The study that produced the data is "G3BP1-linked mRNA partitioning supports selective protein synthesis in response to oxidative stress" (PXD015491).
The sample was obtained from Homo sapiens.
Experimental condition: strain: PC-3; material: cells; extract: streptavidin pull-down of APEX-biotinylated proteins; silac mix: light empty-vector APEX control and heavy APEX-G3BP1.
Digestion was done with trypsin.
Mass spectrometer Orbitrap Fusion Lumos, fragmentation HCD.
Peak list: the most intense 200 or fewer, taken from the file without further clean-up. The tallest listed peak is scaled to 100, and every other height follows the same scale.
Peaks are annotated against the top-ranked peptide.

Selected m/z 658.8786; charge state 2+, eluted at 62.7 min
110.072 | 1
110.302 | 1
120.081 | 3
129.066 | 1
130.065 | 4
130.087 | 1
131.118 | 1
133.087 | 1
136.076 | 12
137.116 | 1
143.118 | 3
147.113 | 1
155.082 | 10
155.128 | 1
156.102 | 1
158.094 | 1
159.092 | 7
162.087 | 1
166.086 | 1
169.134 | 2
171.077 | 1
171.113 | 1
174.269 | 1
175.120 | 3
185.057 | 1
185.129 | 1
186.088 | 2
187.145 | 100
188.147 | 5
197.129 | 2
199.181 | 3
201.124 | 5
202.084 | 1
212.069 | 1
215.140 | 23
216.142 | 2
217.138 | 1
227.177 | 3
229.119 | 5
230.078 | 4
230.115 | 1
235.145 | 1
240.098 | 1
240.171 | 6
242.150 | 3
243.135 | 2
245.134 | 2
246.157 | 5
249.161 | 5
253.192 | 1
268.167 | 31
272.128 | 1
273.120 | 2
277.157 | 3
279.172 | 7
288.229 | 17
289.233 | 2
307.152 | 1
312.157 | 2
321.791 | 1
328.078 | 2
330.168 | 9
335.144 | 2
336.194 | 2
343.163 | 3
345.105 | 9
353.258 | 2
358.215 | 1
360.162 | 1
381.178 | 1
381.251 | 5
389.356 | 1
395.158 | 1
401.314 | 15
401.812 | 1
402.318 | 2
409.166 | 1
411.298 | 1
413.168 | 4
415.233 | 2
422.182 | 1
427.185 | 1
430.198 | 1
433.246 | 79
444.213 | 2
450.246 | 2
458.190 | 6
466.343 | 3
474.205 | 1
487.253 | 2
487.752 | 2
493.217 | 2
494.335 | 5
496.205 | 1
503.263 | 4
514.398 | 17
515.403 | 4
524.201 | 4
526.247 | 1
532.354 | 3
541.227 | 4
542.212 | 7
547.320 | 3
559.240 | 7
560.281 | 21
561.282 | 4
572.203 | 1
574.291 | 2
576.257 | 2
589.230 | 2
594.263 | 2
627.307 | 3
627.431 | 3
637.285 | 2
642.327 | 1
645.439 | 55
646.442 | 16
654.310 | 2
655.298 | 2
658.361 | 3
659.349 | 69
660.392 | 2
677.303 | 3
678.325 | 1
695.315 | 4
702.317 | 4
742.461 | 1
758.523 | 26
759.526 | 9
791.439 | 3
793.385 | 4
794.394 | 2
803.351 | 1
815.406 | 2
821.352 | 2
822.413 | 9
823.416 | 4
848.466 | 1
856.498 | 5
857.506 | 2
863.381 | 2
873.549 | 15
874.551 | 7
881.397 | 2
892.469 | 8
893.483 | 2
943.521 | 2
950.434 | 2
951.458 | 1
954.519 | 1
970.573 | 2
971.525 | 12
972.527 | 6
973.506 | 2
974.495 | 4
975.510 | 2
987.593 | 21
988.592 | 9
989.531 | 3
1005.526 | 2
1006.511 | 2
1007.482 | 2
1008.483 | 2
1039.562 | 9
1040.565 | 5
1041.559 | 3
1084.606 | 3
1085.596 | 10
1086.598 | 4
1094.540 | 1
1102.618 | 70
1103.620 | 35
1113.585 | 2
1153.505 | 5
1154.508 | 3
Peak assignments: none
Sequence: unidentified